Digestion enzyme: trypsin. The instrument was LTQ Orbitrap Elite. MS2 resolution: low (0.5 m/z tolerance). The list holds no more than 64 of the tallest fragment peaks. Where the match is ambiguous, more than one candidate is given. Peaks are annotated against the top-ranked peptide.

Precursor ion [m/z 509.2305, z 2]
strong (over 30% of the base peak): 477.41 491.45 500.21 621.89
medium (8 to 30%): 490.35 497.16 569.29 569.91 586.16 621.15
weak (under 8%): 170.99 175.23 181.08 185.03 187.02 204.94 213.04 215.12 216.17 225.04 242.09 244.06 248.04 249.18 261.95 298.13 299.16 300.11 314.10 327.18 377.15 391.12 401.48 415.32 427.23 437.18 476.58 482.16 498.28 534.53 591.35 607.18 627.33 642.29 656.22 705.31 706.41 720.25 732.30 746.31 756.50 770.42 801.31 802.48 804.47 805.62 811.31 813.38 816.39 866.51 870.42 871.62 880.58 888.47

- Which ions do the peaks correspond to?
  185.03	y1
187.02	b2-H2O
298.13	y2
391.12	b4
427.23	y3
500.21	prec-H2O²⁺
627.33	y5
720.25	b7
756.50	y6
813.38	y7
870.42	y8

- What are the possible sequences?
  M(ox)GGEEAEIR(+10) (99%)

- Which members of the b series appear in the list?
  b4 and b7.

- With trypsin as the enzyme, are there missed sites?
  No missed sites.